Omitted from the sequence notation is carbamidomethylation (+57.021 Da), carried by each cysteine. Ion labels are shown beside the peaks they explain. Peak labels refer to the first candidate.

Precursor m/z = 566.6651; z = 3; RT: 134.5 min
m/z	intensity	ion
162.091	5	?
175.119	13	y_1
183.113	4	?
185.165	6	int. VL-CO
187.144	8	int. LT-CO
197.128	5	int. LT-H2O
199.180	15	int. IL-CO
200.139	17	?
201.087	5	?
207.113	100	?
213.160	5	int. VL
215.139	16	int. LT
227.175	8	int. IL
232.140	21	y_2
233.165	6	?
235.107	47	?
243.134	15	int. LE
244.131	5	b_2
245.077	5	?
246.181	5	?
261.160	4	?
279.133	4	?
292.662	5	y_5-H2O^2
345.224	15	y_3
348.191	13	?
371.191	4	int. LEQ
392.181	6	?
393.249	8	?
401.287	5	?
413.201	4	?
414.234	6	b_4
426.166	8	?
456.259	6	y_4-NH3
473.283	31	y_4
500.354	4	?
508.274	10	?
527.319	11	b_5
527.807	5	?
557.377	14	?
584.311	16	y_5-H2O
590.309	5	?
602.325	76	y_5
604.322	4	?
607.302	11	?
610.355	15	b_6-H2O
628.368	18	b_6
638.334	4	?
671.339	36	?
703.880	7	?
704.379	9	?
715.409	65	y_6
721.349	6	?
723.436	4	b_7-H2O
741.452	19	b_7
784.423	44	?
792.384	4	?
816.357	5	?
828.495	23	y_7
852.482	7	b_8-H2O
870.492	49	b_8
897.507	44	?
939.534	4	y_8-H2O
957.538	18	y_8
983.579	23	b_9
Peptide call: KDAVLTLEILEQIGR 0.99
Elemental formula: C75H132N20O24
Theoretical neutral mass: 1696.9723 Da
Matched intensity: 54%
Backbone bonds with an ion: 12 of 14
Protein match: NADH-quinone oxidoreductase subunit I 2 (nuoI2, O67386)
Location: 157-171
Species: Aquifex aeolicus
Order not fixed by the main ion series: K1-D2, A3-V4

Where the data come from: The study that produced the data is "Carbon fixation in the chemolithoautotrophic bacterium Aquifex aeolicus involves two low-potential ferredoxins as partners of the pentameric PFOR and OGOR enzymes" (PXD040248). Source species: Aquifex aeolicus. The sample: strain: VF5; material: cells; medium: SME mineral medium with thiosulfate under H2/CO2; time: late exponential phase; extract: total protein extract (5% SDS), S-Trap digestion. Cleaved with trypsin. Fragment spectra were generated by HCD and measured on Q Exactive.